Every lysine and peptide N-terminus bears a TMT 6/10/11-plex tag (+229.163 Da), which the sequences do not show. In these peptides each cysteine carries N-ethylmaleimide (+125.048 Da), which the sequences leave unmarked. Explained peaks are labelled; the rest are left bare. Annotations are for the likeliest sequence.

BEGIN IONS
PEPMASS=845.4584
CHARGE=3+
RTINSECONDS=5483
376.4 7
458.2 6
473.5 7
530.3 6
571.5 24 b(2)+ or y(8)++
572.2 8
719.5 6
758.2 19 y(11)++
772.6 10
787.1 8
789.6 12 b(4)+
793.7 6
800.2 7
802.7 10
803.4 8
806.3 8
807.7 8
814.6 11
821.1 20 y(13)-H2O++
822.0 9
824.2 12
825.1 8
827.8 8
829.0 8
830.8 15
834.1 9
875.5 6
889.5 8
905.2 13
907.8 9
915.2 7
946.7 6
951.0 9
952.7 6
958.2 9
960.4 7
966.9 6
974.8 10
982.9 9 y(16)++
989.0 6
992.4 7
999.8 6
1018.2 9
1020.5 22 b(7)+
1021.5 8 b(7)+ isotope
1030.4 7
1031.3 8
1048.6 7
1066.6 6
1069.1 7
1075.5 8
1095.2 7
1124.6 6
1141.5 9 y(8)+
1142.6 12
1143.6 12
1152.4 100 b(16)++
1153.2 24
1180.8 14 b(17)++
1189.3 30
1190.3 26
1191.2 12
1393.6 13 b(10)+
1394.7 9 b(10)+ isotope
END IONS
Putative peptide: CLFASGSPFEPVKLQDGR, 98%
Mods: only the fixed ones
Chemical formula: C109[13C]8H182N26[15N]2O32S
Monoisotopic mass: 2533.3405 Da
Intensity explained: 35%
Cleavages seen: 6 of 17
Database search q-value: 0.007
Residues whose order the peaks leave open: C1-L2, F3-A4, S5-S7, P8-E10, P11-D16

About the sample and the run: In terms of species, the sample is from Mus musculus. Proteins were cut into peptides with trypsin. MS2 spectra: CID, acquired on LTQ Orbitrap Velos. Fragment m/z values are accurate only to about 0.5.